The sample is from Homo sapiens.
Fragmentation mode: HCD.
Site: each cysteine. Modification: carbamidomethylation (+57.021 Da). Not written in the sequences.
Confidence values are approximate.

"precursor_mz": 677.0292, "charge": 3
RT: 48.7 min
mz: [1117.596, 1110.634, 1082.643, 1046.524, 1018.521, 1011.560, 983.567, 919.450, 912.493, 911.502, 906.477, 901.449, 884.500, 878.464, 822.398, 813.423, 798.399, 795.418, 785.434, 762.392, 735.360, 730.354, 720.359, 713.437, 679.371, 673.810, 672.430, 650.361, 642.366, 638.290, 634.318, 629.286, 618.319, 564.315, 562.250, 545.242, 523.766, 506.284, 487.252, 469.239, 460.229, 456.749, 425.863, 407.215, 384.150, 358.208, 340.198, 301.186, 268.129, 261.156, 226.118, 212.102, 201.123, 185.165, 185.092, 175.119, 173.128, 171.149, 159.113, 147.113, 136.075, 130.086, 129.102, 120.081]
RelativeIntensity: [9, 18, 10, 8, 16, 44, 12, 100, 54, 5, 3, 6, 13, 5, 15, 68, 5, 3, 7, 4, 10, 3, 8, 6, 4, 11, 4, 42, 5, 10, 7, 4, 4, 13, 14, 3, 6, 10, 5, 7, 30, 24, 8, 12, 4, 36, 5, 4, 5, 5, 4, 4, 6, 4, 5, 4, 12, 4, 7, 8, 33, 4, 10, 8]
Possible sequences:
- RLPPGEYVVVPSTFEPNK: very high
Theoretical neutral mass: 2028.0680 Da
Error: -1.1 ppm
Matched intensity: 78%
Measured neutral mass: 2028.066 Da
Residues the ladder does not order: R1-E6
Peak labels: 147.113 y1 | 261.156 y2 | 358.208 y3 | 487.252 y4 | 634.318 y5 | 735.360 y6 | 822.398 y7 | 919.450 y8 | 460.229 y8++ | 1018.521 y9 | 1117.596 y10 | 650.361 b6 | 813.423 b7 | 407.215 b7++ | 912.493 b8 | 456.749 b8++ | 1011.560 b9 | 506.284 b9++ | 1110.634 b10 | 129.102 y1-H2O | 130.086 y1-NH3 | 340.198 y3-H2O | 469.239 y4-H2O | 175.119 b3-H2O++ | 795.418 b7-H2O | 785.434 a7 | 884.500 a8 | 983.567 a9 | 185.092 internal PS | 212.102 internal PN | 562.250 internal PSTFE | 120.081 F immonium | 136.075 Y immonium